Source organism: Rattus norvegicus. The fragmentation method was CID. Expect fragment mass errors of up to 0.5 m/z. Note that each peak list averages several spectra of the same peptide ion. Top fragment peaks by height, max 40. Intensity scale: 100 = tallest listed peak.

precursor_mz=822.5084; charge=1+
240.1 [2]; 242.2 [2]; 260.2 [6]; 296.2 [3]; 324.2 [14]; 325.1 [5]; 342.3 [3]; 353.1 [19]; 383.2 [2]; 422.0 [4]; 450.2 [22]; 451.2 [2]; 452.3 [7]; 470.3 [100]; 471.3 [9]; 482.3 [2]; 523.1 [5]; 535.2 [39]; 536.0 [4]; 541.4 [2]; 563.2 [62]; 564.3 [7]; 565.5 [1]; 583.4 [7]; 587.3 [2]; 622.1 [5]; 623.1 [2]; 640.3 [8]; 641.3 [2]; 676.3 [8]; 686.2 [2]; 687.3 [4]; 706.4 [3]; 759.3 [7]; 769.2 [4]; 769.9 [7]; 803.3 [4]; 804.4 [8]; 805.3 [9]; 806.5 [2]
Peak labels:
mz,ion
470.3,y4
583.4,y5
353.1,b3
450.2,b4
563.2,b5
676.3,b6
535.2,a5
804.4,precursor-H2O
451.2,b4 13C
471.3,y4 13C
564.3,b5 13C
Interpretation: Q[-17.0265]QIPILK [firm]
Calculated mass: 821.5011 Da
Explained intensity: 70%
Residues the ladder does not order: Q1-Q2